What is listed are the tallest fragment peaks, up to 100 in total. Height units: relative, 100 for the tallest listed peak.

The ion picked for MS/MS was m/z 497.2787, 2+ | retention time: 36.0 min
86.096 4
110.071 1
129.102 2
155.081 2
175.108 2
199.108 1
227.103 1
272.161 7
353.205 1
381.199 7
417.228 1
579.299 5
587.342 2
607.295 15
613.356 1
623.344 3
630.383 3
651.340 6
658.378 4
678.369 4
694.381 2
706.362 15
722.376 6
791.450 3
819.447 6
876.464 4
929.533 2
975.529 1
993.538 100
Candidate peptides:
1. RSHPEVIGV (high)
Modifications: none
Chemical formula: C43H72N14O13
Explained intensity: 33%
Protein: Mitochondrial import inner membrane translocase subunit Tim21 (TIMM21, Q9BVV7)
Position in protein: 150-158
Taxon: Homo sapiens
Residues whose order the peaks leave open: R1-H3, P4-E5
Fragment matches: imm. L/I (86.096) | imm. H (110.071) | y2+ (175.108) | a3+ (353.205) | b3+ (381.199) | a5+ (579.299) | b5+ (607.295) | y6+ (613.356) | a6+ (678.369) | b6+ (706.362) | a7+ (791.450) | b7+ (819.447) | b8+ (876.464)
Another precursor seems to contribute: RM[+15.9949]LPHAPGV (2+, m/z 497.27): y3+ (272.161) | b3+ (417.228) | b5+ (651.340) | b6+ (722.376)

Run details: Organism: Homo sapiens. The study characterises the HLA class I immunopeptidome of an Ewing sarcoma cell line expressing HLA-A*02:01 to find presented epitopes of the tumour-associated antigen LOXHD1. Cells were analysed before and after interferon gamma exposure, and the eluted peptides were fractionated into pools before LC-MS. Experimental condition: run type: fraction series; strain: SK-N-MC expressing HLA-A*02:01; material: cells; health: Ewing sarcoma; treatment: untreated; extract: HLA class I peptides (bb7.2 immunoprecipitation); fraction: 6. The experiment did not involve protease digestion of the sample. The spectra were recorded on Orbitrap Fusion.